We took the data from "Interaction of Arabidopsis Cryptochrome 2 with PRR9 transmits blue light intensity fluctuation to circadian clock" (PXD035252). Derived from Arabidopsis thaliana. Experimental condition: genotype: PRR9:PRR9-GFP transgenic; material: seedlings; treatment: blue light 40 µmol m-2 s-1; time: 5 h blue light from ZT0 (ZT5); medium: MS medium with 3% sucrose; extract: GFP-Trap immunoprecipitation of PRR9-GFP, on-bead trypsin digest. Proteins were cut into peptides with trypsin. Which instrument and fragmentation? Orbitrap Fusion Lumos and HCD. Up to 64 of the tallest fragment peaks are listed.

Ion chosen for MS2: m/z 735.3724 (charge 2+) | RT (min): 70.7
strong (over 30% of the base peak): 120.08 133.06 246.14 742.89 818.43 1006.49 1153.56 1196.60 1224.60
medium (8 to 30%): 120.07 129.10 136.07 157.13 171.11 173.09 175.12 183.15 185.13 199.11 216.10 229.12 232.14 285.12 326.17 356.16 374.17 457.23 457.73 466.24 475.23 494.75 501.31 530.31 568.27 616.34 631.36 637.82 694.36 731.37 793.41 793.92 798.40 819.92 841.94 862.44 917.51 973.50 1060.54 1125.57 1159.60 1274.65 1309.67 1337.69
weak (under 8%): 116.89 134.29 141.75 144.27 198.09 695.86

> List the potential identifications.
RPYLTSGSSGFALN
Conf.: almost certain
Lower-ranked matches: none found

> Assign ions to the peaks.
120.08 imm(F)
133.06 y1
136.07 imm(Y)
157.13 internal-AL-CO
185.13 internal-AL
229.12 y2-NH3
246.14 y2
466.24 b9-H2O 2+
494.75 b10-H2O 2+
530.31 b4
631.36 b5
862.44 b8
1006.49 b10
1125.57 a11
1153.56 b11
1196.60 a12
1224.60 b12
1337.69 b13

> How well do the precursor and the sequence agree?
The error is -0.5 ppm relative to the theoretical m/z of 735.3728.

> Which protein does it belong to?
AB hydrolase-1 domain-containing protein (AXX17_At4g14470, A0A178UU19), residues 316 to 329 (shared; other genes: 5).

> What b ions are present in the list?
b4, b5, b8, b10, b11, b12 and b13.

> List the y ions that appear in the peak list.
y1 and y2.